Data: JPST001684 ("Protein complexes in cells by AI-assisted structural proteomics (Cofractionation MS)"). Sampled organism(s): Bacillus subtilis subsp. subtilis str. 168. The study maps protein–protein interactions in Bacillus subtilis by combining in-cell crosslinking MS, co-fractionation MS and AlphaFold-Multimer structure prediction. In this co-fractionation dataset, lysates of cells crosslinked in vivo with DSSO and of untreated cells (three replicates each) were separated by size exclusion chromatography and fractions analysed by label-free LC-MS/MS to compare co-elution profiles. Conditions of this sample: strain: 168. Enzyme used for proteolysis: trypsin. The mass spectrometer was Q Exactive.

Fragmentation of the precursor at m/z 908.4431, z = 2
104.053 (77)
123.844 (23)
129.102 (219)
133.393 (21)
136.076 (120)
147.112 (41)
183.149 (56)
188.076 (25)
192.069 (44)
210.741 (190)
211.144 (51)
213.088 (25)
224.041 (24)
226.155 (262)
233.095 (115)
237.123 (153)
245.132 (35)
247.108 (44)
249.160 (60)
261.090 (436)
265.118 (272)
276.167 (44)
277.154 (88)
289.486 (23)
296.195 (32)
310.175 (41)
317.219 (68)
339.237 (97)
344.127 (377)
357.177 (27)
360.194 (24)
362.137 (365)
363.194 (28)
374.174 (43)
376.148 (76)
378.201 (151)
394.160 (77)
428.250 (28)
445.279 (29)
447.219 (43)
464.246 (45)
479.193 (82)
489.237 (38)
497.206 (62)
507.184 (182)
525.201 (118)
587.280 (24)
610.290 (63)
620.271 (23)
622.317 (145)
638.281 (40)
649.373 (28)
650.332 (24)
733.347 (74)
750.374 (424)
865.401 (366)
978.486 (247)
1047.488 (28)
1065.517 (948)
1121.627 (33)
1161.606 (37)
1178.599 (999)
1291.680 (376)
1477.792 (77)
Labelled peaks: y2 = 276.167, y4 = 464.246, y6 = 622.317, y7 = 750.374, y8 = 865.401, y9 = 978.486, y10 = 1065.517, y11 = 1178.599, y12 = 1291.680, b2 = 261.090, b3 = 362.137, b4 = 525.201, b5 = 638.281, y4-NH3 = 447.219, b3-H2O = 344.127, b5-H2O = 620.271, a2 = 233.095, a4 = 497.206, a5 = 610.290, internal TY-CO = 237.123, internal TY-H2O = 247.108, internal YI-CO = 249.160, internal TY = 265.118, internal YI = 277.154, internal LDQ = 357.177, internal TYI-H2O = 360.194, internal ETY-H2O = 376.148, internal TYI = 378.201, internal ETY = 394.160, imm. M = 104.053, imm. Y = 136.076
Sequence: METYILSLDQGTTSSR[Methyl]
Probability correct: 0.90
Modifications: methylation on R16
Elemental formula: C76H126N20O29S
Monoisotopic mass: 1814.8720 Da
Precursor mass error: -0.2 ppm
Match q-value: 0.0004
Species: Bacillus subtilis
Neutral mass: 1814.872 Da
Order not shown by the fragments: M1-E2, G11-T12, T13-S14, S15-R16